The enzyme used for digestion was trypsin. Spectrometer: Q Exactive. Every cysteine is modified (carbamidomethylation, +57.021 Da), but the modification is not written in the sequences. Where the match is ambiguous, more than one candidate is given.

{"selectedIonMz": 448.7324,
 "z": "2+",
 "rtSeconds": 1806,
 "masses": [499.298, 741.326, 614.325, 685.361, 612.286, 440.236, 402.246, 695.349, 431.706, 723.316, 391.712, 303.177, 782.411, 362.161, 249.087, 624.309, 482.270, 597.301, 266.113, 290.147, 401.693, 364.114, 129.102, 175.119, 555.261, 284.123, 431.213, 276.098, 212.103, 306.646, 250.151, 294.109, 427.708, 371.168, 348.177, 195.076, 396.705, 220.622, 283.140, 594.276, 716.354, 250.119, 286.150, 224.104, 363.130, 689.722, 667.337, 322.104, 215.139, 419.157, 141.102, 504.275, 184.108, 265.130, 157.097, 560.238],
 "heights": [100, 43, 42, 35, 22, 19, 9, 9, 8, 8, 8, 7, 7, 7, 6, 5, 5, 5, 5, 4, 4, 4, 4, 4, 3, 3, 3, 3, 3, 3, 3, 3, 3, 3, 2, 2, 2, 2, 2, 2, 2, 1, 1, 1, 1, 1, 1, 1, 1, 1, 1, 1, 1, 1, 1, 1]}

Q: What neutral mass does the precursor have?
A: By the relation M = (m/z − 1.00728) × 2, M is 895.450 Da.

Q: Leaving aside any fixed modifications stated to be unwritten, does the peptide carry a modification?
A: Yes, it bears deamidation on N4.

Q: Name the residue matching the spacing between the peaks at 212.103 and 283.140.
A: The separation is 71.037, consistent with alanine (A) at residue mass 71.037.

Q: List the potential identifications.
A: NPAN[Deamidated]PVQR
Chance of being right: 0.99

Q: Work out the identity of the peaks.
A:
- 175.119: y1
- 303.177: y2
- 402.246: y3
- 499.298: y4
- 250.151: y4(2+)
- 614.325: y5
- 685.361: y6
- 782.411: y7
- 391.712: y7(2+)
- 212.103: b2
- 283.140: b3
- 286.150: y2-17
- 482.270: y4-17
- 597.301: y5-17
- 195.076: b2-17
- 265.130: b3-18
- 266.113: b3-17
- 184.108: a2
- 284.123: internal PAN[Deamidated]

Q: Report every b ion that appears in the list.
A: b2 and b3.

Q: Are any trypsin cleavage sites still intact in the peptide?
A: None.

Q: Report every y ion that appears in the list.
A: y1, y2, y3, y4, y5, y6 and y7.